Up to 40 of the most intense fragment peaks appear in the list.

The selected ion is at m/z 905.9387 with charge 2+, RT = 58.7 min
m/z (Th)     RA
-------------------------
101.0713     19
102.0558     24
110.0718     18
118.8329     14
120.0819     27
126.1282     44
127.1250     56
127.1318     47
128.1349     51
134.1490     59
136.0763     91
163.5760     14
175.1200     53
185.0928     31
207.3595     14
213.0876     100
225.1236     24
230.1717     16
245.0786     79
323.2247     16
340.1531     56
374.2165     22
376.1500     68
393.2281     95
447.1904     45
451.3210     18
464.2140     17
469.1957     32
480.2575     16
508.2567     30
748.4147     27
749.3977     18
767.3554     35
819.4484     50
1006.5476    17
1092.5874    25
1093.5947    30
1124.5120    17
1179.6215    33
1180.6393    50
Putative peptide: Q[-17.0265]LDEYSSSVANFLQAR 0.70
Neutral mass: 1809.863 Da
Matched peaks:
* 101.0713 = immonium Q
* 102.0558 = immonium E
* 120.0819 = immonium F
* 136.0763 = immonium Y
* 175.1200 = y1
* 225.1236 = b2
* 340.1531 = b3
* 374.2165 = y3
* 469.1957 = b4
* 748.4147 = y6
* 819.4484 = y7
* 1092.5874 = y10
* 1093.5947 = y10 isotope
* 1179.6215 = y11

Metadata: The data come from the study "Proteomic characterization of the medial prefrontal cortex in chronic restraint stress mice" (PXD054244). The origin of the sample is Mus musculus. Conditions of this sample: material: medial prefrontal cortex. Enzyme: trypsin. What were the spectra measured on? Orbitrap Fusion Lumos.